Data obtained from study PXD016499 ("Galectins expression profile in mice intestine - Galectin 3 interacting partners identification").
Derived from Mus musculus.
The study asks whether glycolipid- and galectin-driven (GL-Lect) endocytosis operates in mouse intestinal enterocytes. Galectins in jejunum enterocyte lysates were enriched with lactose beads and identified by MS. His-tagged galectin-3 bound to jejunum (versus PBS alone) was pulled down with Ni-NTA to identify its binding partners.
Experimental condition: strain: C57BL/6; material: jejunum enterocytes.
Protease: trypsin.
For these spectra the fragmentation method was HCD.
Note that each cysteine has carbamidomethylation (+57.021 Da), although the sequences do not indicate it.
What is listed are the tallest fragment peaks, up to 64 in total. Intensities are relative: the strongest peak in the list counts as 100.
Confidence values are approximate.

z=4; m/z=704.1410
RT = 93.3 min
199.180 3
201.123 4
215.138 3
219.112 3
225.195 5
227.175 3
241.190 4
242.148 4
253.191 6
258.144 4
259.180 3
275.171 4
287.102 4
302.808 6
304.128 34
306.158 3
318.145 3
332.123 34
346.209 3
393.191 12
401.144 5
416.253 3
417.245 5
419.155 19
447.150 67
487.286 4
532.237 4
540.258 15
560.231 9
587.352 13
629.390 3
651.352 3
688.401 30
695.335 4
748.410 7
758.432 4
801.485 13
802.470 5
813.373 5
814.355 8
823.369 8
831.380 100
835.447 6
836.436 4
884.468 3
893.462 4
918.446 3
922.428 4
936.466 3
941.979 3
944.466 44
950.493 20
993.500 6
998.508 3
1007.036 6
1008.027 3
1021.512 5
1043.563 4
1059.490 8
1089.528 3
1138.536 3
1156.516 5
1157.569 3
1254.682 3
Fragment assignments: 275.171 [y3], 346.209 [y4], 417.245 [y5], 587.352 [y7], 688.401 [y8], 801.485 [y9], 893.462 [b16++], 950.493 [b17++], 1007.036 [b18++], 201.123 [y2-NH3], 258.144 [y3-NH3], 941.979 [b17-NH3++], 241.190 [a2]
Peptide candidates:
#1 (ac)-ILESDRKEPLFGISTGNIITGLAAGAK - low